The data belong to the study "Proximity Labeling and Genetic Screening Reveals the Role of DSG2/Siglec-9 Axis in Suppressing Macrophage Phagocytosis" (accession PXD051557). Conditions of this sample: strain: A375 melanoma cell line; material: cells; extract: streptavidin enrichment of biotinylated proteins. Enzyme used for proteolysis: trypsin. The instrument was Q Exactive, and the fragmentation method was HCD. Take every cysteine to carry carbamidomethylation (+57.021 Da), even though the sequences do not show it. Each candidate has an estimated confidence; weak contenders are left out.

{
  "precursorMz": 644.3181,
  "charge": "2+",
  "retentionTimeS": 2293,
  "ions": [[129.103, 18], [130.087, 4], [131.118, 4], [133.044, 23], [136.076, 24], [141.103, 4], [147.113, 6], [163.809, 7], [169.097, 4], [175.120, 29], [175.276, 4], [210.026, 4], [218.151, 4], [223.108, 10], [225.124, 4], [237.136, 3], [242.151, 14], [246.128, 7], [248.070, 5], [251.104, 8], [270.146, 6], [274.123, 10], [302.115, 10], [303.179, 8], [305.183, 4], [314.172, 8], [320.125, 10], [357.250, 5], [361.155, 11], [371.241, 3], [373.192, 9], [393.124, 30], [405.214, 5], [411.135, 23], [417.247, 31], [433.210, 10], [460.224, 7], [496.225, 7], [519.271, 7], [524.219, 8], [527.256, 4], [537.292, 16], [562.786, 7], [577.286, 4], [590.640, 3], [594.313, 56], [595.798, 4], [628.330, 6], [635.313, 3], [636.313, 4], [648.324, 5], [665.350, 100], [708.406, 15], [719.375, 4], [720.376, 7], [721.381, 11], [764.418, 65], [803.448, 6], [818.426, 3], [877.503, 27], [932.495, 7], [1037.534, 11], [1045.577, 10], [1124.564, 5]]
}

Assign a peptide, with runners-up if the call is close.
YSCLVAGPHQR
Posterior probability: 0.99

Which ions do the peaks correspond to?
  175.120 y1
  303.179 y2
  537.292 y4
  594.313 y5
  665.350 y6
  764.418 y7
  877.503 y8
  1037.534 y9
  519.271 y9^2
  1124.564 y10
  562.786 y10^2
  251.104 b2
  411.135 b3
  524.219 b4
  577.286 y5-NH3
  648.324 y6-NH3
  393.124 b3-H2O
  223.108 a2
  496.225 a4
  635.313 parent-H2O^2
  246.128 int(CL-CO)
  248.070 int(SC)
  274.123 int(CL)
  361.155 int(SCL)
  373.192 int(CLV)
  460.224 int(SCLV)
  133.044 imm(C(cam))
  136.076 imm(Y)